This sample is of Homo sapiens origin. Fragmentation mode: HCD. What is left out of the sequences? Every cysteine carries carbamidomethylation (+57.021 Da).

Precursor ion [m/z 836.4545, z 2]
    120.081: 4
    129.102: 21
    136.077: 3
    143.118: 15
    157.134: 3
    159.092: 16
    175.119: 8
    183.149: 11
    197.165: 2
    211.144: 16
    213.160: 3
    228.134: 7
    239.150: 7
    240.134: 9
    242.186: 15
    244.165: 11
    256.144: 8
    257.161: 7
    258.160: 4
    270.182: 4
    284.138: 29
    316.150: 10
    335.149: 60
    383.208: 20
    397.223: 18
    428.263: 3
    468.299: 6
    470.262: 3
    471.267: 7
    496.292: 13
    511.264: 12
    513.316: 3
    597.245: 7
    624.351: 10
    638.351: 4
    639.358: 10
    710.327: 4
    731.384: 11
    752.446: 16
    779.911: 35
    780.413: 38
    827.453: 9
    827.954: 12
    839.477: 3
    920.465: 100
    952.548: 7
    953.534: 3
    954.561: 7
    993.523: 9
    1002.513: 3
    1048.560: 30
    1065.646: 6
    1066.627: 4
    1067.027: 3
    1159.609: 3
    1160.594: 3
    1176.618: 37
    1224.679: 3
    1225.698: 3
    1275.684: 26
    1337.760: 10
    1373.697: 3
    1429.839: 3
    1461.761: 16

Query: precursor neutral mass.
By the relation M = (m/z − 1.00728) × 2, M is 1670.894 Da.

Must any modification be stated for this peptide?
Modifications to report: none.

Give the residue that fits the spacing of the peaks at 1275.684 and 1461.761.
The distance between the peaks is 186.077, which fits the residue mass of tryptophan (W), 186.079.

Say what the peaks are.
175.119,y(1)
335.149,y(2)
597.245,y(4)
710.327,y(5)
920.465,y(7)
1048.560,y(8)
1176.618,y(9)
1275.684,y(10)
638.351,y(10)++
1461.761,y(11)
731.384,y(11)++
779.911,y(12)++
211.144,b(2)
397.223,b(3)
496.292,b(4)
624.351,b(5)
752.446,b(6)
1337.760,b(11)
183.149,a(2)
468.299,a(4)
827.453,precursor-H2O++
228.134,int. VQ
256.144,int. PW-CO
257.161,int. QK
284.138,int. PW
383.208,int. PWV
511.264,int. PWVQ
639.358,int. PWVQK
120.081,imm. F
159.092,imm. W
780.413,y(12)++ M+1
827.954,precursor-H2O++ M+1

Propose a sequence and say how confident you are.
IPWVQKPIIFDCR (0.99)

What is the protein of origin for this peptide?
Prohibitin 1 (PHB1, P35232), residues 58 to 70.

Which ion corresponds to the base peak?
Peak at m/z 920.465, assigned y(7): the last 7 residues (PIIFDCR), charge 1+.